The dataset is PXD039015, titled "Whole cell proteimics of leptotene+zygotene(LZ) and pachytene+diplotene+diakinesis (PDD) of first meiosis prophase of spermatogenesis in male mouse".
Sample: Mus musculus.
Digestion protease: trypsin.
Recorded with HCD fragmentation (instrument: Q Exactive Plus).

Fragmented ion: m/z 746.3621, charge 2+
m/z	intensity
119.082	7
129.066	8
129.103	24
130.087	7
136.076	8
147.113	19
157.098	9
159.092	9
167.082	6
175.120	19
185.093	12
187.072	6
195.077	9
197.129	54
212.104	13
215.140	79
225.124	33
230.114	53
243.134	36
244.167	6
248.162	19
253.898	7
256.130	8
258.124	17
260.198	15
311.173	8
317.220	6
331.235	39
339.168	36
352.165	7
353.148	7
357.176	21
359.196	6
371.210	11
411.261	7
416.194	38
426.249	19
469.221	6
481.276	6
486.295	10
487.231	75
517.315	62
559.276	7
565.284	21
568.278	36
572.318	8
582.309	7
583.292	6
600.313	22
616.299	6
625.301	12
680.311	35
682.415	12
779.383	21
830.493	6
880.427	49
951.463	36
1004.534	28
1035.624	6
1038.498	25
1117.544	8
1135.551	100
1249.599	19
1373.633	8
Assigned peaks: 147.113 is y1 +K; 248.162 is y2 +T; 565.284 is y5 +STE; 680.311 is y6 +D; 779.383 is y7 +V; 880.427 is y8 +T; 951.463 is y9 +A; 1038.498 is y10 +S; 1135.551 is y11 +P; 568.278 is y11 2+; 1249.599 is y12 +N; 625.301 is y12 2+; 243.134 is b2 +EI; 357.176 is b3 +N; 129.103 is y1-H2O; 130.087 is y1-NH3; 359.196 is y3-H2O; 1117.544 is y11-H2O; 559.276 is y11-H2O 2+; 616.299 is y12-H2O 2+; 225.124 is b2-H2O; 339.168 is b3-H2O; 215.140 is a2; 157.098 is internal-PS-CO; 167.082 is internal-PS-H2O; 185.093 is internal-PS; 212.104 is internal-NP; 256.130 is internal-PSA
Candidate: EINPSATVDSTETK - confident, 99%
Mods: none
Elemental formula: C61H102N16O27
Theoretical neutral mass: 1490.7100 Da
Error: -0.3 ppm
Explained intensity: 53%
Bond coverage: 10 of 13
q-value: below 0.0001
From protein: Serine/threonine-protein kinase Nek1 (Nek1, P51954)
Protein positions: 811-824
Protein's organism: Mus musculus
Stretches of unproven order: E1-I2, S10-E12